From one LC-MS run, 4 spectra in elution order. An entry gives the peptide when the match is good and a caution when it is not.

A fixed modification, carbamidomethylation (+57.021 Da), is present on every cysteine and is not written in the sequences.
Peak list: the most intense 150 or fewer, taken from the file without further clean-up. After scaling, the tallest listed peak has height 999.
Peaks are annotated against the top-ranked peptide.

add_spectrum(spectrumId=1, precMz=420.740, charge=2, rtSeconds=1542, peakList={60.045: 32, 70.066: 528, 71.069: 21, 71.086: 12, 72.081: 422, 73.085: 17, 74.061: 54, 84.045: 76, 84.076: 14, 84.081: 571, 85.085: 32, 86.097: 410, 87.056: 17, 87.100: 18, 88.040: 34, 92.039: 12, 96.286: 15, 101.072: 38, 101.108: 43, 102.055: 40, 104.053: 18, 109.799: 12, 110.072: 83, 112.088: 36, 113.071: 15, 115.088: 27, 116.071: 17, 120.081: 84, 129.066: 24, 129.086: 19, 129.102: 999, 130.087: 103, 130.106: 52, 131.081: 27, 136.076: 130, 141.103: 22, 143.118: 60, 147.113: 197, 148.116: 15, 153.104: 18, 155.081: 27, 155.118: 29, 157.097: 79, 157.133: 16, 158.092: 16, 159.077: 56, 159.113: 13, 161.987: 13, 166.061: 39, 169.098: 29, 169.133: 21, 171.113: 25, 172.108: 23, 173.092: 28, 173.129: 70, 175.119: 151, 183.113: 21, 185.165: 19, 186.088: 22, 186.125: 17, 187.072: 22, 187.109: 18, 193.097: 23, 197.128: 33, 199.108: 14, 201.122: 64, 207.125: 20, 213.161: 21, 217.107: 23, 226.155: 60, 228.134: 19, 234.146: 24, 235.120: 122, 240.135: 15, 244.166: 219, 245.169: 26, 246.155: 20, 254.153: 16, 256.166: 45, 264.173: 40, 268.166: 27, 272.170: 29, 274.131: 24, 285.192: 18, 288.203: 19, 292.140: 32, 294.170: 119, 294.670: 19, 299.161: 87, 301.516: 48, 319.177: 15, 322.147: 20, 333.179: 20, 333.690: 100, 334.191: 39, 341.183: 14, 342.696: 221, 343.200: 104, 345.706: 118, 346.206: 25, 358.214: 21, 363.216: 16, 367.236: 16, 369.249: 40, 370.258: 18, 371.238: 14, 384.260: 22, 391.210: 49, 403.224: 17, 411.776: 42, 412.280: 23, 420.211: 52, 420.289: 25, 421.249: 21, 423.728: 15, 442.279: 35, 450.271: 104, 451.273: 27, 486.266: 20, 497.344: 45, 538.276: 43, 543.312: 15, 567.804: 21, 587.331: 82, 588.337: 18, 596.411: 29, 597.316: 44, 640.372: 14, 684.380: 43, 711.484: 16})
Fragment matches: none made
First choice: no confident match
Precursor neutral mass: 839.465 Da

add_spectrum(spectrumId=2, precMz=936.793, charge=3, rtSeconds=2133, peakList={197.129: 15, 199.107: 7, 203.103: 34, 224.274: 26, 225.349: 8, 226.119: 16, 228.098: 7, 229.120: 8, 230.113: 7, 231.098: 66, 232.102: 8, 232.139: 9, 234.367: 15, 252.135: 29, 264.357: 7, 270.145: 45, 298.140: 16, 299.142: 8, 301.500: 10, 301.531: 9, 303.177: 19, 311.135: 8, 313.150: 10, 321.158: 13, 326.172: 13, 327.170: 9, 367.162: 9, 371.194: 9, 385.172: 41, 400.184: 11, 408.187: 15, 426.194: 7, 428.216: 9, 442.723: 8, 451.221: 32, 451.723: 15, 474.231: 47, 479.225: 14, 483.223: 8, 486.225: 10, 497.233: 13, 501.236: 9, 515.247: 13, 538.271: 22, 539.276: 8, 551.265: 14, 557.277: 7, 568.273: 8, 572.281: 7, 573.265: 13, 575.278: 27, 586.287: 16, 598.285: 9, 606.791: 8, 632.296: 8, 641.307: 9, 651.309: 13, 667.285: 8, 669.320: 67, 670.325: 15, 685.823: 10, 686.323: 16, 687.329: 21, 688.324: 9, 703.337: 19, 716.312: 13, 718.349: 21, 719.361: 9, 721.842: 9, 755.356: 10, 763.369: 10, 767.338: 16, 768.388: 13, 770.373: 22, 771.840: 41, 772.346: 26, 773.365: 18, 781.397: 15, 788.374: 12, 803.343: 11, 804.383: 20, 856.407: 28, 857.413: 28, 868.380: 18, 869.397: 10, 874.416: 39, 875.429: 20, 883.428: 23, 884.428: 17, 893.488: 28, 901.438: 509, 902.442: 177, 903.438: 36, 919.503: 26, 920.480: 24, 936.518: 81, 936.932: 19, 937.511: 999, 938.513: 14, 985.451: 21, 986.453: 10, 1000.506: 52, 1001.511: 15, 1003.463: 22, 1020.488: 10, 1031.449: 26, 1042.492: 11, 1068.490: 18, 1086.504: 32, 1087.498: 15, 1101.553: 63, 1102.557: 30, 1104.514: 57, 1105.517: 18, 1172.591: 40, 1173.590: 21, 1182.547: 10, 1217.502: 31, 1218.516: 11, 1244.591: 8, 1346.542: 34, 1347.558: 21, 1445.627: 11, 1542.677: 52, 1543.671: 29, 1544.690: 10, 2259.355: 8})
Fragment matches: none made
First choice: no reliable match
Precursor neutral mass: 2807.357 Da

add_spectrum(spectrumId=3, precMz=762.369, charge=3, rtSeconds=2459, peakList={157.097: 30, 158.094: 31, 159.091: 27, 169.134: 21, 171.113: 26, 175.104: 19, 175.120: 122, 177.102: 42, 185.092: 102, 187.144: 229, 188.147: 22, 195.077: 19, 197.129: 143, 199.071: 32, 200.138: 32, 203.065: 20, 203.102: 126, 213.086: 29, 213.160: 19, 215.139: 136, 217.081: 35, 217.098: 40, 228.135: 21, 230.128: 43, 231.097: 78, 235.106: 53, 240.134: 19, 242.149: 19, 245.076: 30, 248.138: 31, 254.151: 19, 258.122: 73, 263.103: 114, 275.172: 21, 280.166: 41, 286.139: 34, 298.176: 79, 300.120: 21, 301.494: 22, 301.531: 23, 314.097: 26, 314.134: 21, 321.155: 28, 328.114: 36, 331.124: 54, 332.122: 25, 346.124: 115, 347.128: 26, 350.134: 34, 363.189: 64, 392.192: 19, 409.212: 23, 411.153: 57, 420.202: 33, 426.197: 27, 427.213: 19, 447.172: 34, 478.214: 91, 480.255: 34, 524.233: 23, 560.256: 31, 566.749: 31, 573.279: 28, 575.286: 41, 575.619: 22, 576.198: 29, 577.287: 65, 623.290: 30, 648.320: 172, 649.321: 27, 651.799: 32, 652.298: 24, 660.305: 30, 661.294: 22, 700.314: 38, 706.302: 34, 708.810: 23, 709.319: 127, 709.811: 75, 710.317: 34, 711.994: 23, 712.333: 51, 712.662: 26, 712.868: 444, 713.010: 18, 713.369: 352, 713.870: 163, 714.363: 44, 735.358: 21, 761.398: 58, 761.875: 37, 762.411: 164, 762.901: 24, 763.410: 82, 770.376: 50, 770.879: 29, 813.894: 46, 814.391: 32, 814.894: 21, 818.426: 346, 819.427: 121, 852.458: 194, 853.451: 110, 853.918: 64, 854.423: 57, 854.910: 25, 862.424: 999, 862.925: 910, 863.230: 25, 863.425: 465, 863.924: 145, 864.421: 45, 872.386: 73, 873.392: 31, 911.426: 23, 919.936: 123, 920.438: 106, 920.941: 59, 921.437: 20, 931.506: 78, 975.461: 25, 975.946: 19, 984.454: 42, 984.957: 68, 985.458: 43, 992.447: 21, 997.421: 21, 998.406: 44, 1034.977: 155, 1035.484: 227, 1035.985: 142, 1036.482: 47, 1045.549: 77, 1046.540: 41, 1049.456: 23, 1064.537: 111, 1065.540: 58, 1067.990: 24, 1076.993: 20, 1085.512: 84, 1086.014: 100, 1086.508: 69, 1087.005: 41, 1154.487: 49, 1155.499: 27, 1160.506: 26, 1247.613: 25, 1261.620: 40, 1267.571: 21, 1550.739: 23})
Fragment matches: none made
First choice: unknown
Precursor neutral mass: 2284.085 Da

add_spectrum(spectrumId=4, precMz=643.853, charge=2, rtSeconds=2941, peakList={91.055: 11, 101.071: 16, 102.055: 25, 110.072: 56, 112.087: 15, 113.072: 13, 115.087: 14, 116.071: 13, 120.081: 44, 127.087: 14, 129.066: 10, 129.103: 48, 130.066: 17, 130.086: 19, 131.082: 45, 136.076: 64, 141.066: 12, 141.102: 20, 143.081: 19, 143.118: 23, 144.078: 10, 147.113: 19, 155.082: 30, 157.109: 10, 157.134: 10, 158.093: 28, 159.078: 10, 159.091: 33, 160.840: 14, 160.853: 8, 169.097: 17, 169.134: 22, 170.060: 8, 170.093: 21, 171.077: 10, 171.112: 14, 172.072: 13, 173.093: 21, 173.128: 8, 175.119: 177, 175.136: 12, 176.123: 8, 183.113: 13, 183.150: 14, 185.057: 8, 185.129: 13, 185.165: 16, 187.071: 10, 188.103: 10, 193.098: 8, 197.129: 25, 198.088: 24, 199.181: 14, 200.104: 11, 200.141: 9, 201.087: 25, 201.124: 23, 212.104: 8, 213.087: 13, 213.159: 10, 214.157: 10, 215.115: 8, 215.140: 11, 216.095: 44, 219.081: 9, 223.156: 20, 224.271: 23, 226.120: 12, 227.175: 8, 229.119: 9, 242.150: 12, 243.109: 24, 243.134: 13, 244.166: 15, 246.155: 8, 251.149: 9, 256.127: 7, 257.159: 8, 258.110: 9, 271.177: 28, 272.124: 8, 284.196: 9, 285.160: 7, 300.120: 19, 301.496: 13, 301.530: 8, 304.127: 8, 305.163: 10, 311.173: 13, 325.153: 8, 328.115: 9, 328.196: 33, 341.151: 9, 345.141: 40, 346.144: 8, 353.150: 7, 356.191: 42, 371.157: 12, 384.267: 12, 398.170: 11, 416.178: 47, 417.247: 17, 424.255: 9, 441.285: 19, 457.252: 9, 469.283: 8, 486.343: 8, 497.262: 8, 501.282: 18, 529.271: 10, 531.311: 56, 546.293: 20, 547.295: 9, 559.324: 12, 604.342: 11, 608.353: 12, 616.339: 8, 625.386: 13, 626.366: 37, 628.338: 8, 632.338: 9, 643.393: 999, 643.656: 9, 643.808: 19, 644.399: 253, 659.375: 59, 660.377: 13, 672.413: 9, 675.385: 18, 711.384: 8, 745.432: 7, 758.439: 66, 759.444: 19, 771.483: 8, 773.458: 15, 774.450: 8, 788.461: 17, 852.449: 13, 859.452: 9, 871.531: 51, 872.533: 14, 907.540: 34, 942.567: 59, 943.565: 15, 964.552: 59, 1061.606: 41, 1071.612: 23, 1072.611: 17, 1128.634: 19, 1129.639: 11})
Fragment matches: none made
First choice: unknown
Precursor neutral mass: 1285.691 Da

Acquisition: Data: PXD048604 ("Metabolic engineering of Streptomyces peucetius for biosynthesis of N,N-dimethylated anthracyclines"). Species sampled: Streptomyces peucetius subsp. caesius. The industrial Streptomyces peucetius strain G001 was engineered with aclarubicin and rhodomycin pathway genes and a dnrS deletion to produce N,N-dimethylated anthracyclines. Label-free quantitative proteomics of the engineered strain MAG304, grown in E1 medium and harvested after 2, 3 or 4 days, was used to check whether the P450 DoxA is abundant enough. Proteolytic enzyme: trypsin. Acquisition details: instrument Q Exactive HF, fragmentation HCD.